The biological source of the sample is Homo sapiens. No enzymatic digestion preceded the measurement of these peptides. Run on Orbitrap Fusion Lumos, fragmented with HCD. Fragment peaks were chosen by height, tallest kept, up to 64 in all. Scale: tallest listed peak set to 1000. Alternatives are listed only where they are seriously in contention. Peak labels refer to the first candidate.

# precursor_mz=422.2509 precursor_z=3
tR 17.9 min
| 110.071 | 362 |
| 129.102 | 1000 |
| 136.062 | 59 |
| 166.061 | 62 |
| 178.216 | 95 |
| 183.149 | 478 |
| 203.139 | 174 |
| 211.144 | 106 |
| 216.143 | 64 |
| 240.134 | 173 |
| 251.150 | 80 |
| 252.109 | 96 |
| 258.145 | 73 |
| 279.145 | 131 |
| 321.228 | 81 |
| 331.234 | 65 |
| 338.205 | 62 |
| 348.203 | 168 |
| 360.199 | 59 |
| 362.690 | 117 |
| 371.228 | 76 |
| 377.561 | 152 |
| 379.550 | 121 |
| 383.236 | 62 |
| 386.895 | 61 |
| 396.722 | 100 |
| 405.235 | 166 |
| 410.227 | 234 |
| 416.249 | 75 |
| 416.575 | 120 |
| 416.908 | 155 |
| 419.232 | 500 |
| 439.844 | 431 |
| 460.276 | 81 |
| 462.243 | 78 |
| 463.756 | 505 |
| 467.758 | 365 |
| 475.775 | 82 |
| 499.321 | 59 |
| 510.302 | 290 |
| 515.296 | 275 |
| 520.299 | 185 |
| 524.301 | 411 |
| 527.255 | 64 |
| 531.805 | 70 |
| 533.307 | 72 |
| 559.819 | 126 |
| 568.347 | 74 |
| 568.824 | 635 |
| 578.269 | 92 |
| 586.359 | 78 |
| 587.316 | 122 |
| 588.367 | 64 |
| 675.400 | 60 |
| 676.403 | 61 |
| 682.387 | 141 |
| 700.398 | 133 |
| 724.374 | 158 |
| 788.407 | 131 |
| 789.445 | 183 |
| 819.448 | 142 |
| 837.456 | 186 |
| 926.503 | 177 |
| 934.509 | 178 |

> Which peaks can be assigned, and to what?
203.139 y2
331.234 y3
460.276 y4
588.367 y5
675.400 y6
338.205 y6++
789.445 y7
926.503 y8
463.756 y8++
520.299 y9++
568.824 y10++
379.550 y10+++
934.509 b8
467.758 b8++
531.805 b9++
559.819 y10-H2O++
321.228 b3-H2O
416.249 parent-H2O+++
416.575 parent-NH3+++
348.203 int. PIH
371.228 int. EKI
462.243 int. PIHN
499.321 int. KEKI
110.071 imm(H)
416.908 parent-NH3+++ M+1

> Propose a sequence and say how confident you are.
KPIHNSKEKIA
ID confidence: almost certain, 99%
Other candidates: none close